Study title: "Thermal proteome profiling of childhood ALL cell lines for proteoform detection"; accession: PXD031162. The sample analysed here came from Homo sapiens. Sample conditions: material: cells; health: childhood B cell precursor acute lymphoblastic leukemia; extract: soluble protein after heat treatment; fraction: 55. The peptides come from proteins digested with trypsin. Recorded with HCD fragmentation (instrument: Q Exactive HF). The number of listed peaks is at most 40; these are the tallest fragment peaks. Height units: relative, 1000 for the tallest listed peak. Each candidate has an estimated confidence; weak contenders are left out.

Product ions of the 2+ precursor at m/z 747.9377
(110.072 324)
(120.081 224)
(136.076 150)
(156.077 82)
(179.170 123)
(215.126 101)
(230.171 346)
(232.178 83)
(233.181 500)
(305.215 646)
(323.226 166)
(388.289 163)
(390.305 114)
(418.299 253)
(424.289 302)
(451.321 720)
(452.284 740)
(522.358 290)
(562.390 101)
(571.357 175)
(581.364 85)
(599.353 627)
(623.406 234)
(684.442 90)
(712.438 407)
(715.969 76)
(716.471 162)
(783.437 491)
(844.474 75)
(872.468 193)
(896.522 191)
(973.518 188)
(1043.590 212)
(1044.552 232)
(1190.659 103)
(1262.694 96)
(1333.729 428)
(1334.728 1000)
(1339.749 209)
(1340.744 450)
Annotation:
y1 +K[TMTpro]: 451.32
y2 +A: 522.36
y3 +T: 623.41
y4 +C[Carbamidomethyl]: 783.44
y5 +I: 896.52
y6 +F: 1043.59
b1 +[TMTpro]-F: 452.28
b2 +F: 599.35
b3 +I: 712.44
b4 +C[Carbamidomethyl]: 872.47
b5 +T: 973.52
b6 +A: 1044.55
a1: 424.29
a2: 571.36
a3: 684.44
a4: 844.47
imm. F: 120.08
tag ion: 305.22
First choice: [TMTpro]-FFIC[Carbamidomethyl]TAK[TMTpro] (very strong, 99%)
Mods: a TMTpro tag on the N-terminus, carbamidomethylation on C4 and a TMTpro tag on K7
Chemical formula: C58[13C]14H113N11[15N]4O16S
Theoretical neutral mass: 1493.8562 Da
Intensity explained: 54%
Cleavages seen: 6 of 6
Order not fixed by the main ion series: none